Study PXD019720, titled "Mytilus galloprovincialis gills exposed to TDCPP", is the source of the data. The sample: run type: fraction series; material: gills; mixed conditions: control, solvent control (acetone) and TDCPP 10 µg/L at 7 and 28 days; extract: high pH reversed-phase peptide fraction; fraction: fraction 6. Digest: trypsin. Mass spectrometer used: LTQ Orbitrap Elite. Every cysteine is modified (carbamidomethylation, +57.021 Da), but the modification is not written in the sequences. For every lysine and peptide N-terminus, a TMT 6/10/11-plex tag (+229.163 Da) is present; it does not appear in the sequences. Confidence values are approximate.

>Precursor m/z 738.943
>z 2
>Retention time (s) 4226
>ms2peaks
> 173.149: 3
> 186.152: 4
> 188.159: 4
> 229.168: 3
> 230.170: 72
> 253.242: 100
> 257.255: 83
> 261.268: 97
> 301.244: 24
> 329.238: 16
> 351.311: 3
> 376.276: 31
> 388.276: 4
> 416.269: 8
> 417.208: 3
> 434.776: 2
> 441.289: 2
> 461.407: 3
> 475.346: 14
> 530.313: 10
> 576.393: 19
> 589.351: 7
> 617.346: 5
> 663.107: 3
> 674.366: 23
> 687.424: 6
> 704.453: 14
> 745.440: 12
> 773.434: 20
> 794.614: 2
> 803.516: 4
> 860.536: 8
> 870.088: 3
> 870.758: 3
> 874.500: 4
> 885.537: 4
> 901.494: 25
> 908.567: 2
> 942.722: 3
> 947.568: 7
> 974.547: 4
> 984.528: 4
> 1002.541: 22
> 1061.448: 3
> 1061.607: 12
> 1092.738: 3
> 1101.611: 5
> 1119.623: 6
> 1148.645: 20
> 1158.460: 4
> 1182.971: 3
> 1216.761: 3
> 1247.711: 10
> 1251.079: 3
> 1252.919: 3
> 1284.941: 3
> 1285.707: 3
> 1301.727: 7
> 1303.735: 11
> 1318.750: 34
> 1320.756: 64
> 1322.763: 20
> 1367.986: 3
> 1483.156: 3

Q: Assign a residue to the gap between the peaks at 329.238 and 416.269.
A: The gap is 87.031, which matches serine (S), residue mass 87.032.

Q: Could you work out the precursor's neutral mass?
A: 1475.871 Da, which is the difference m/z − 1.00728 multiplied by 2.

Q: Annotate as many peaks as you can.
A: cleaved tag at 230.170; y1 at 376.276; b7 at 901.494; a1 at 301.244; b5 at 674.366; b8 at 1002.541; y9 at 1148.645; b6 at 773.434; y3 at 576.393; b1 at 329.238; y4 at 704.453; y2 at 475.346; a6 at 745.440; y8 at 1061.607; b3 at 530.313; y6 at 860.536; b2 at 416.269; y7 at 947.568; a4 at 589.351; y4-NH3 at 687.424; b4 at 617.346; b9 at 1101.611; a8 at 974.547; b8-H2O at 984.528; a2 at 388.276; y5 at 803.516

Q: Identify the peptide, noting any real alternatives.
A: {"VSNSGVQTVK": "almost certain"}

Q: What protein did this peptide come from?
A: Neurofilament medium polypeptide (Neurofilament 3) (MGAL_10B066059, A0A8B6BJC2), residues 92 to 101.

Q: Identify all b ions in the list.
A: b1, b2, b3, b4, b5, b6, b7, b8 and b9.

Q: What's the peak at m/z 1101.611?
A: The ion observed at m/z 1101.611 is b9. It represents the first 9 residues (VSNSGVQTV), charge 1+.